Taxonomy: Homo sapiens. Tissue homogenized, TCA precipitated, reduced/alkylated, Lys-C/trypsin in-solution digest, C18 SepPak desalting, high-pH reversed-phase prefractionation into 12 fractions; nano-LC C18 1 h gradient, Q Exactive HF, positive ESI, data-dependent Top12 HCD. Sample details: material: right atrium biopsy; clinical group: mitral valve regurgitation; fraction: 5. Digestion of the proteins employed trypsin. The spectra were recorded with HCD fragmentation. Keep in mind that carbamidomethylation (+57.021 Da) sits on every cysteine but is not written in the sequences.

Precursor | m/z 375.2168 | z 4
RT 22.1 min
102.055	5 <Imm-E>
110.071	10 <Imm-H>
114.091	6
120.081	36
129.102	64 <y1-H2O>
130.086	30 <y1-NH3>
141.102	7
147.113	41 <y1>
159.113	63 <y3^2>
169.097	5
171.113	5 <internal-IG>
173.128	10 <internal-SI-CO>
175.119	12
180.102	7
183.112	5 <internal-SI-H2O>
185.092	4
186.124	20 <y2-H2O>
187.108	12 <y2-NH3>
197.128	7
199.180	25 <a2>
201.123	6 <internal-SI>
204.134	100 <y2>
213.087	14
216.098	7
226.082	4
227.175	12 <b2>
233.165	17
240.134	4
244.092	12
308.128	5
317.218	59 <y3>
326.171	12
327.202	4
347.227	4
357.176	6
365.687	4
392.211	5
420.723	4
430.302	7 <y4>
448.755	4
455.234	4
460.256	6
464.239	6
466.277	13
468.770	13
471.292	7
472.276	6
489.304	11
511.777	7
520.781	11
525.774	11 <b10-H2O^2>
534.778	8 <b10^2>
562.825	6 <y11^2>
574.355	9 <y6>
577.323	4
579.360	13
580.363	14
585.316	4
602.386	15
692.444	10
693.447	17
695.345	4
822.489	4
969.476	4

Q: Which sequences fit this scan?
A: LLM[+15.9949]HGKEVGSIIGK
Conf.: confident

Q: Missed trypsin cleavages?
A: 1, located after K6.

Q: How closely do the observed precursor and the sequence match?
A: Calculated m/z 375.2169 implies an error of -0.3 ppm.

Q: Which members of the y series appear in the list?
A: y1, y2, y3, y4, y6 and y11.